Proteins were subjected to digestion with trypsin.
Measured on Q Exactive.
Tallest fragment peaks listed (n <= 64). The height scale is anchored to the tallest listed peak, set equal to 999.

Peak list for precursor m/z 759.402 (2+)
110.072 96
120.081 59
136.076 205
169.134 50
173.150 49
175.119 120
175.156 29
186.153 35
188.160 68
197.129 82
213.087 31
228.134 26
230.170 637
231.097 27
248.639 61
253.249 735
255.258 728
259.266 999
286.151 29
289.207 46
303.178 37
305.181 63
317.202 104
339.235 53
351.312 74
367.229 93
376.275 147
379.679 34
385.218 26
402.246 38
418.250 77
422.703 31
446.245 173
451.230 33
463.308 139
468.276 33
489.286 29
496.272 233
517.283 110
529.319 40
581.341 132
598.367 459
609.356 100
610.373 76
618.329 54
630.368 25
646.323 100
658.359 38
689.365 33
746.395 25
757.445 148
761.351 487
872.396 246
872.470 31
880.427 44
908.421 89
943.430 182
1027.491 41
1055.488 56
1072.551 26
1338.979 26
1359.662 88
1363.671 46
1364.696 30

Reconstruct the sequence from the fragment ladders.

The neutral mass calculated from the precursor m/z 759.402 and charge 2+ is 1516.789 Da.

y ladder, read from the C-terminal end, beginning with water plus a proton (19.018):
y1 376.275: +357.257 = K(+229.16)
y2 463.308: +87.033 = S
y3 610.373: +147.065 = F
y4 757.445: +147.072 = F
y5 872.470: +115.025 = D
y7 1072.551: +200.081 = a gap consistent with A + E, or C + P
Mass difference, last y ion to MH+: 445.25 = a gap consistent with C + L/I, or D + T, or E + S, after taking off the terminal +229.16

The b ions, taken from the N-terminus, build up from a proton (1.007):
b1 317.202: +316.195 = S with the terminal +229.16
b2 446.245: +129.043 = E
b3 517.283: +71.038 = A
b4 646.323: +129.040 = E
b5 761.351: +115.028 = D
b6 908.421: +147.070 = F
b7 1055.488: +147.067 = F
From the end of the b ladder to the whole peptide (MH+, less water): 444.30 = a gap consistent with K(+229.16) + S

Answer: the peptide is [TMT6plex]-SEAEDFFSK[TMT6plex], with calculated mass 1516.782 Da.

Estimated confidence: confident
Assigned peaks: {"120.081": "F immonium", "230.170": "tag ion", "289.207": "a1", "317.202": "b1", "376.275": "y1", "418.250": "a2", "446.245": "b2", "463.308": "y2", "489.286": "a3", "517.283": "b3", "610.373": "y3", "618.329": "a4", "646.323": "b4", "757.445": "y4", "761.351": "b5", "872.470": "y5", "880.427": "a6", "908.421": "b6", "1027.491": "a7", "1055.488": "b7", "1072.551": "y7"}